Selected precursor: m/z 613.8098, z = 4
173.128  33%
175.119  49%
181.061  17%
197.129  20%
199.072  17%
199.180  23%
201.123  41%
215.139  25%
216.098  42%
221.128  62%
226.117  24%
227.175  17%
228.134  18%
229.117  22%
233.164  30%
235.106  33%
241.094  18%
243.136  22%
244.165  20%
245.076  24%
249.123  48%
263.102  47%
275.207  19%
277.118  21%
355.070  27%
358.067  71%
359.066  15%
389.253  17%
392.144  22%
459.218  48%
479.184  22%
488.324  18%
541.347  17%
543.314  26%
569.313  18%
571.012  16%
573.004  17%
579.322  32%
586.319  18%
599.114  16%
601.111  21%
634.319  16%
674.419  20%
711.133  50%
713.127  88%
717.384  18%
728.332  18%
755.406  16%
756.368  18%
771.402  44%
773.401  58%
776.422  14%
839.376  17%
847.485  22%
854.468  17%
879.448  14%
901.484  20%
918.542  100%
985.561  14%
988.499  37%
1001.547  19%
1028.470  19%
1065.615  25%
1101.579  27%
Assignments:
* 275.207 = y2
* 389.253 = y3
* 488.324 = y4
* 674.419 = y6
* 918.542 = y8
* 1065.615 = y9
* 263.102 = b2
* 392.144 = b3
* 479.184 = b4
* 235.106 = a2
Interpretation: FDESTVQNDITHFPFSVVNKK, probability 0.90
Mods: none; Elemental formula: C111H166N28O35; Theoretical neutral mass: 2451.2070 Da; Precursor mass error: +1.2 ppm; Explained intensity: 18%; Protein match: Putative heat shock protein 70 (Hsp70) (G4V910); Location: 100-120; Observed mass: 2451.210 Da; Residues whose order the peaks leave open: F1-D2, T5-H12, P14-F15, S16-V17

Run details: Biological source: Schistosoma mansoni. Protease used: trypsin.